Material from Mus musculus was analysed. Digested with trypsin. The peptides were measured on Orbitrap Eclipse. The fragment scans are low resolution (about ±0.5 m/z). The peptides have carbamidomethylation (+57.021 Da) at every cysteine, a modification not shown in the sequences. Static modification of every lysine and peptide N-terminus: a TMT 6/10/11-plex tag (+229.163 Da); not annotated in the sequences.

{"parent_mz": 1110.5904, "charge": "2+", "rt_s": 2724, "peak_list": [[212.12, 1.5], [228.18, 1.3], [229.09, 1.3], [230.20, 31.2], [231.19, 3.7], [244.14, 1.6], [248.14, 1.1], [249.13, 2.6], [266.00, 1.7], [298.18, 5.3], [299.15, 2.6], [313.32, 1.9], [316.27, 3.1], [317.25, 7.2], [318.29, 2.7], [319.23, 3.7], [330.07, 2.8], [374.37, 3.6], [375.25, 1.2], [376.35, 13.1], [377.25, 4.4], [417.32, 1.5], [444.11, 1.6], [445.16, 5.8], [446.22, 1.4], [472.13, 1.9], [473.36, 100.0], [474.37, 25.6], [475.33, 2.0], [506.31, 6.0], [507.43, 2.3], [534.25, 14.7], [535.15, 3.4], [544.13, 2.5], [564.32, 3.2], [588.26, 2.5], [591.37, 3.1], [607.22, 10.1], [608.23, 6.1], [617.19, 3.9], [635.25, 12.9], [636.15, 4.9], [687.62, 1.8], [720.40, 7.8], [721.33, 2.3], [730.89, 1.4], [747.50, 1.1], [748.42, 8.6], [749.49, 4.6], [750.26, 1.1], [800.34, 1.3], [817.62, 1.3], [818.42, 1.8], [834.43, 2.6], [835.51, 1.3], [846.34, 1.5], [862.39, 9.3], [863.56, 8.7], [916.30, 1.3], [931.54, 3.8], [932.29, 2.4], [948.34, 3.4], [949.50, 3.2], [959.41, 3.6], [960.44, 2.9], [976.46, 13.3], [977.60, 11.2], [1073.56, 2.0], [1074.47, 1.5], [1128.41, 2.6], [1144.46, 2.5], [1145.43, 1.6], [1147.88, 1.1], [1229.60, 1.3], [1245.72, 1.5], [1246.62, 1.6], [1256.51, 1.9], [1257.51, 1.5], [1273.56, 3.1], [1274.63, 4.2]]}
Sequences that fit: {"SGCTINNPAEFIVDPK": "almost certain, 99%"}
Mods: only the fixed ones; Calculated mass: 2219.1662 Da; Bond coverage: 13 of 15; Protein: Filamin-B (Flnb, Q80X90); Residues: 658-673; Observed mass: 2219.166 Da
Explained peaks: b(1)+ (317.25), b(2)+ (374.37), b(2)+ isotope (375.25), y(1)+ (376.35), y(1)+ isotope (377.25), y(2)+ (473.36), y(2)+ isotope (474.37), a(3)+ (506.31), b(3)+ (534.25), b(3)+ isotope (535.15), y(3)+ (588.26), a(4)+ (607.22), b(4)+ (635.25), b(4)+ isotope (636.15), a(5)+ (720.40), b(5)+ (748.42), b(5)+ isotope (749.49), a(6)+ (834.43), b(6)+ (862.39), b(7)-NH3+ (959.41), b(7)+ (976.46), b(8)+ (1073.56), b(8)+ isotope (1074.47), b(9)+ (1144.46), b(9)+ isotope (1145.43), b(10)+ (1273.56)